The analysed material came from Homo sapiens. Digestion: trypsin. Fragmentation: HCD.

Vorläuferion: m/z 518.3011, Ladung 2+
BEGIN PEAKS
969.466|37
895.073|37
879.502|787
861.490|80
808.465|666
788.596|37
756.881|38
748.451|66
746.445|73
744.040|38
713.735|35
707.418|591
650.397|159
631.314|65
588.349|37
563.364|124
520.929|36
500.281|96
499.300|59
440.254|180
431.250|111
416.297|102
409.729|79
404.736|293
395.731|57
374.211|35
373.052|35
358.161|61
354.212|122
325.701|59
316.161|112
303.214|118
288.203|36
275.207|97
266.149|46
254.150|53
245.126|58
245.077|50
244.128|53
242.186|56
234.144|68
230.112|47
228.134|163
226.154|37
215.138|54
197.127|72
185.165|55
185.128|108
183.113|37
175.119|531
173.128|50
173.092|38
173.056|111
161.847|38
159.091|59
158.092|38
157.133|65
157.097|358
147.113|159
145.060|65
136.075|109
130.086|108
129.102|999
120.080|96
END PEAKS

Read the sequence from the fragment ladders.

Since the precursor at m/z 518.3011 has charge 2+, its neutral mass is 1034.588 Da.

y series, reading in from the C-terminus, initial value water plus a proton (19.018):
y1 175.119: +156.101 = R
y2 303.214: +128.095 = K
y3 416.297: +113.083 = L/I
y4 563.364: +147.067 = F
y5 650.397: +87.033 = S
y6 707.418: +57.021 = G
y7 808.465: +101.047 = T
y8 879.502: +71.037 = A
From the last y ion to the intact peptide (MH+): 156.09 = tentatively R, or G + V, order unknown

b ions in order from the N-terminus, measured from a proton (1.007):
b? 157.097: +156.090 = tentatively R, or G + V, order unknown
b? 228.134: +71.037 = A

These singly charged ions give only part of the sequence: [gap 156.090]ATGSFLKR. Read L as L or I.

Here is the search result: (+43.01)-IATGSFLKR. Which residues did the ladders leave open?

The gap of 156.090 is (+43.01)-I, calculated 156.090.
Total: 1034.587 Da calculated, 1034.588 Da from the precursor.

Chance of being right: 0.99
Identified fragments: a1 (129.102); y8 (879.502); y7 (808.465); y6 (707.418); y1 (175.119); b1 (157.097); y7^2 (404.736); y8^2 (440.254); b2 (228.134); y5 (650.397); y4 (563.364); y6^2 (354.212); y2 (303.214); y3 (416.297); imm. F (120.080); internal GS (145.060); y5^2 (325.701); y7-H2O^2 (395.731); internal LK (242.186); internal ATG (230.112); y1-NH3 (158.092); internal AT (173.092)